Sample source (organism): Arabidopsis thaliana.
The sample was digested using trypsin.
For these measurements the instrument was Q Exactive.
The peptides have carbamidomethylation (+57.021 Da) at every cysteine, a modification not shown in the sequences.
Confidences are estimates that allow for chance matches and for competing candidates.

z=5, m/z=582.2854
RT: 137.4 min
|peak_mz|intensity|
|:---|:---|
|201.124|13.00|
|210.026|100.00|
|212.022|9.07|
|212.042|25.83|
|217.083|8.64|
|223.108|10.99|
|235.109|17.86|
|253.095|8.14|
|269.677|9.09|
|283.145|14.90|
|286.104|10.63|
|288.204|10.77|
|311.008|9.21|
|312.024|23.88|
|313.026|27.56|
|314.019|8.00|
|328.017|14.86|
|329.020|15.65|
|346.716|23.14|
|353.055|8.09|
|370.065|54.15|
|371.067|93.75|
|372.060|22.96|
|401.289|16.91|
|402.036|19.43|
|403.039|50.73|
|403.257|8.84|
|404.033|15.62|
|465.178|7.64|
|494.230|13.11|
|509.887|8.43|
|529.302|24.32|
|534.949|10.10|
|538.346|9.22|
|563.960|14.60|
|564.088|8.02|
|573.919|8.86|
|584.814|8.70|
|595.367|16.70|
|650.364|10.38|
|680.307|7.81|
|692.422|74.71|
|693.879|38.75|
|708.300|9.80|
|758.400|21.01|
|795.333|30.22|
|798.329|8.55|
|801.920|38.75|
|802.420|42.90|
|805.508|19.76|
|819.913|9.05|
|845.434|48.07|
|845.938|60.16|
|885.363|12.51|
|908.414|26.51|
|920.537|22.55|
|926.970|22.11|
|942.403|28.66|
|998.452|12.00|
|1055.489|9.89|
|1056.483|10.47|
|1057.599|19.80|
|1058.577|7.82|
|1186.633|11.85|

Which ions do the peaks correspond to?
288.204: y2 +LR, 401.289: y3 +L, 538.346: y4 +H, 269.677: y4(2+), 595.367: y5 +G, 692.422: y6 +P, 346.716: y6(2+), 805.508: y7 +L, 403.257: y7(2+), 920.537: y8 +D, 1057.599: y9 +H, 529.302: y9(2+), 1186.633: y10 +E, 650.364: y11(2+) +L, 693.879: y12(2+) +S, 758.400: y13(2+) +E, 801.920: y14(2+) +S, 534.949: y14(3+), 845.434: y15(2+) +S, 563.960: y15(3+), 926.970: y16(2+) +Y, 201.124: b2 +IS, 908.414: b7, 1055.489: b8 +F, 584.814: y10-H2O(2+), 465.178: int YWD, 494.230: int SDKY, 802.420: y14(2+) 13C, 845.938: y15(2+) 13C

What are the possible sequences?
ISDKYWDFYSSESLEHDLPGHLLR (almost certain, 99%)

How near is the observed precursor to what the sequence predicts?
m/z calculated: 582.2848. Resulting error: +1.1 ppm.

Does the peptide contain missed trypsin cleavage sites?
Number missed: 1, directly after K4.